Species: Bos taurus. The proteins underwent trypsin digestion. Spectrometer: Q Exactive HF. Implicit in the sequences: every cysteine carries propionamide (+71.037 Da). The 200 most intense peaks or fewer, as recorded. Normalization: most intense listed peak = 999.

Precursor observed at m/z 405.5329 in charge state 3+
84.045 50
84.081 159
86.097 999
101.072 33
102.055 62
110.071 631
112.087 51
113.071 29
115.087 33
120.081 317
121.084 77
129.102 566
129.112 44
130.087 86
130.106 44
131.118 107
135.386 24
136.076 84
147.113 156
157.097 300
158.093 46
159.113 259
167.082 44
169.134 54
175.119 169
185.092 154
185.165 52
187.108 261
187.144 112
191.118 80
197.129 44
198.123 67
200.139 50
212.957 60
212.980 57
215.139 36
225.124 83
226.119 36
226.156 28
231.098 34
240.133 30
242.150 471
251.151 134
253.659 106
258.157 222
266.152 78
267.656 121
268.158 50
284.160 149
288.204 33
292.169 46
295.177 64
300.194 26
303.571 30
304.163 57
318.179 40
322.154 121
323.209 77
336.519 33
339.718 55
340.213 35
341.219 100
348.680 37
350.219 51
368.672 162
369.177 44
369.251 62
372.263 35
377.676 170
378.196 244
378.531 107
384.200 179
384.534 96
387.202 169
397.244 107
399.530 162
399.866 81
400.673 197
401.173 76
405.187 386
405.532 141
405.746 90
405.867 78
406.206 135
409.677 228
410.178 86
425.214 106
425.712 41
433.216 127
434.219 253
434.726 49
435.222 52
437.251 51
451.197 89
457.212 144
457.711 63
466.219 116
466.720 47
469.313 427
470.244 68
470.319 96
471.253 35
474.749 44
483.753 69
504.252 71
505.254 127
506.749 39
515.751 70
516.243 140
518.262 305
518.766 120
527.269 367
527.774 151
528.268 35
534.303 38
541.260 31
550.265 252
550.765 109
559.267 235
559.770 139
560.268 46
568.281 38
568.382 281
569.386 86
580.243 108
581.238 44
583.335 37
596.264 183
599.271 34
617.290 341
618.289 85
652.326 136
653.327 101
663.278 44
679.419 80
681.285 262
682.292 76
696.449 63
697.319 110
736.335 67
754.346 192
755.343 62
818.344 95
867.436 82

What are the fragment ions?
y1 (175.119), y2 (322.154), y3 (451.197), y4 (580.243), y5 (681.285), y6 (818.344), y6++ (409.677), y7++ (466.219), y8++ (515.751), y9++ (559.267), b2 (185.092), b3 (284.160), b4 (397.244), b5 (534.303), b5++ (267.656), b6++ (318.179), y1-NH3 (158.093), y2-CH4SO (258.157), y4-CH4SO (516.243), y5-CH4SO (617.290), y5-H2O (663.278), y6-CH4SO (754.346), y6-CH4SO++ (377.676), y6-H2O++ (400.673), y7-CH4SO (867.436), y7-CH4SO++ (434.219), y7-H2O++ (457.212), y8-CH4SO++ (483.753), y8-H2O++ (506.749), y9-CH4SO++ (527.269), y9-H2O++ (550.265), b2-H2O (167.082), b3-H2O (266.152), a2 (157.097), a4 (369.251), precursor-CH4SO+++ (384.200), precursor-H2O+++ (399.530), precursor+++ (405.532), internal SVL (300.194), internal VLH (350.219), internal SVLH (437.251), imm E-H2O (84.045), imm L/I (86.097), imm E (102.055), imm H (110.071), imm R-NH3 (112.087), imm R (129.112), b5++ isotope (268.158), precursor-CH4SO+++ isotope (384.534), precursor-H2O+++ isotope (399.866), y6-H2O++ isotope (401.173), precursor+++ isotope (405.867), y6++ isotope (410.178), y7-H2O++ isotope (457.711), y7++ isotope (466.720), y9-CH4SO++ isotope (527.774), y9-H2O++ isotope (550.765), y9++ isotope (559.770), y9++ 2nd isotope (560.268), y5-CH4SO isotope (618.289), y5 isotope (682.292), y6-CH4SO isotope (755.343)

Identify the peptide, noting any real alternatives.
- PSVLHTEEM[Oxidation]R	high

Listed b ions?
b2, b3, b4, b5 and b6.

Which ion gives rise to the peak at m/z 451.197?
You are looking at y3 at m/z 451.197, which corresponds to the last 3 residues (EMR), charge 1+.

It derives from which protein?
Heat shock 70kD protein binding protein (ST13, A7E3S8), residues 20 to 29.